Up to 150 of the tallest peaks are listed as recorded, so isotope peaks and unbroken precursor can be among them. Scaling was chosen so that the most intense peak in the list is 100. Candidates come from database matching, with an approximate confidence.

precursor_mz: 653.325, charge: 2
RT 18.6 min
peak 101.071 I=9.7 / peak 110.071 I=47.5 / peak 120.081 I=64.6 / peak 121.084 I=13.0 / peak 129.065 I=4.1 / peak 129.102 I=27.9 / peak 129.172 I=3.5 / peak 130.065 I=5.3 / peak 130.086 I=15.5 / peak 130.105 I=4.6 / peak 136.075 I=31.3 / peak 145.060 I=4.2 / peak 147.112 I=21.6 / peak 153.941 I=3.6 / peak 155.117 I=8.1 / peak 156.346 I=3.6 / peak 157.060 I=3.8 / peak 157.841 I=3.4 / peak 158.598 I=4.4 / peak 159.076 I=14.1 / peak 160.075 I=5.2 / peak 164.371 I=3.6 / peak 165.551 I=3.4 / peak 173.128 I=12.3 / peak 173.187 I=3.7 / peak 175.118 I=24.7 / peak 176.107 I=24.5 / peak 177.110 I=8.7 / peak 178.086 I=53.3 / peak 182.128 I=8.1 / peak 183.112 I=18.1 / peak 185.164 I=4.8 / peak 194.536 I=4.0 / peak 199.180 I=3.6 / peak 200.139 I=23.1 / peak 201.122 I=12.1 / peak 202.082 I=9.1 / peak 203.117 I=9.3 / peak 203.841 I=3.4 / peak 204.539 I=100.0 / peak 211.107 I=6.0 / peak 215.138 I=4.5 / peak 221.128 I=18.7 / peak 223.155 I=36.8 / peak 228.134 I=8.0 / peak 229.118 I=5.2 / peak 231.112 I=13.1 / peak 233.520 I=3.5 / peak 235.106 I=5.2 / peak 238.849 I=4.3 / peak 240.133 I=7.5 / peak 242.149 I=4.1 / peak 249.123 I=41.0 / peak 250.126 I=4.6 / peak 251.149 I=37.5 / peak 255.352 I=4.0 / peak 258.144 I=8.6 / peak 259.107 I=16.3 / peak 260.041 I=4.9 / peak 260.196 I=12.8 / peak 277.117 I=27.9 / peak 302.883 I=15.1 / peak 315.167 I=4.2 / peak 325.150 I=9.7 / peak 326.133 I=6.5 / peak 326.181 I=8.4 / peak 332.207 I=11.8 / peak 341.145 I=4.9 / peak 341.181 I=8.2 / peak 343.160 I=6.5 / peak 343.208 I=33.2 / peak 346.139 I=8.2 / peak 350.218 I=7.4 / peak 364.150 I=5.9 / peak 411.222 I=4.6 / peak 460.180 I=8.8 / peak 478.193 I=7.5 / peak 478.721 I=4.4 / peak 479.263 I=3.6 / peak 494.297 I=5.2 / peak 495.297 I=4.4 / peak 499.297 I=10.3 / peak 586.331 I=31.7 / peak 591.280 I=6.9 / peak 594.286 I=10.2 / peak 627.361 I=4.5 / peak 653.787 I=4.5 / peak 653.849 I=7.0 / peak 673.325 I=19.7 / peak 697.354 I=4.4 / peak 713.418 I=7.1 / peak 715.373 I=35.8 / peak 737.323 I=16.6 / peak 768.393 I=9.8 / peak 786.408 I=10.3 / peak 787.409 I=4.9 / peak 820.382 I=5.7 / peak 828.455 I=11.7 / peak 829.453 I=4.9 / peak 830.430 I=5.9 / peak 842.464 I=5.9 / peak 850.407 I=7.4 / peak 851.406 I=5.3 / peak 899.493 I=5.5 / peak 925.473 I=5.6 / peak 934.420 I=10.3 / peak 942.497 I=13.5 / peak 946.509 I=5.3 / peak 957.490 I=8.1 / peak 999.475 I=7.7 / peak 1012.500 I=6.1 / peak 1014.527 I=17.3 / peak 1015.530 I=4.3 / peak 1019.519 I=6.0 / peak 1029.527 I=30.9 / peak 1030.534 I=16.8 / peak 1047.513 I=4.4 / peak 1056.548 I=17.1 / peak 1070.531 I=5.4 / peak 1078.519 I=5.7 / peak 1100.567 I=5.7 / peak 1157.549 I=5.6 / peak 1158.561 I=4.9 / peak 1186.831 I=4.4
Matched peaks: 175.118 [y1 +R], 343.208 [y3 +PA], 499.297 [y5 +GV], 586.331 [y6 +S], 715.373 [y7 +E], 828.455 [y8 +L], 942.497 [y9 +N], 1029.527 [y10 +S], 1100.567 [y11 +A], 277.117 [b2 +[+42.0106]-YA], 364.150 [b3 +S], 478.193 [b4 +N], 591.280 [b5 +L], 326.181 [y3-NH3], 925.473 [y9-NH3], 1012.500 [y10-NH3], 259.107 [b2-H2O], 346.139 [b3-H2O], 460.180 [b4-H2O], 178.086 [a1], 249.123 [a2], 315.167 [internal-SNL], 341.181 [internal-SGVP], 136.075 [imm. Y], 250.126 [a2 isotope], 829.453 [y8 isotope], 1030.534 [y10 isotope]
Peptide call: [+42.0106]-YASNLESGVPAR
Estimated probability: 0.85
Next best: anything else - 0.15
Calculated mass: 1304.6361 Da
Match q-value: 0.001
Observed mass: 1304.635 Da

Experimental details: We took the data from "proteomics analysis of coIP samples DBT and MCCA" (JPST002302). The biological material was derived from Mus musculus. Protease used: trypsin. Mass spectrometer Q Exactive, fragmentation HCD.